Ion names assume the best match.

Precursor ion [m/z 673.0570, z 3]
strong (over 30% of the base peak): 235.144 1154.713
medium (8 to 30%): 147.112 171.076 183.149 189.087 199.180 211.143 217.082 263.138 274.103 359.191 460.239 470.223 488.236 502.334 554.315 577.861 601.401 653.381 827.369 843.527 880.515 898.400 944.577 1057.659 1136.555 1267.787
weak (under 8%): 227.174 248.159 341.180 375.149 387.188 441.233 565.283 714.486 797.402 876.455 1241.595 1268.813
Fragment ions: [(147.112, "y1"), (171.076, "int. TS-H2O"), (183.149, "int. IP-CO"), (189.087, "int. TS"), (199.180, "int. LI-CO"), (211.143, "int. IP"), (217.082, "int. SE"), (227.174, "int. LI"), (235.144, "a2"), (263.138, "b2"), (274.103, "int. SEG"), (375.149, "int. TSEG"), (387.188, "int. SEGL"), (441.233, "int. PITE"), (502.334, "y4"), (554.315, "int. PITEL"), (577.861, "y10^2"), (601.401, "y5"), (653.381, "int. PITELV"), (714.486, "y6"), (843.527, "y7"), (944.577, "y8"), (1057.659, "y9"), (1154.713, "y10"), (1267.787, "y11")]
Possible identities: {"YVTSEGLIPITELVNLKK": 0.99}
Elemental formula: C93H157N21O28; Calculated monoisotopic mass: 2016.1507 Da; Intensity explained: 76%; Bond coverage: 10 of 17; Measured neutral mass: 2016.149 Da

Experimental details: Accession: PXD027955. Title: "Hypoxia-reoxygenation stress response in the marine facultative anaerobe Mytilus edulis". Source organism: Mytilus edulis. Sample conditions: material: digestive gland mitochondria; extract: phosphoprotein enrichment; treatment: normoxic control. Proteolytic enzyme: trypsin. The measurements were made on Q Exactive.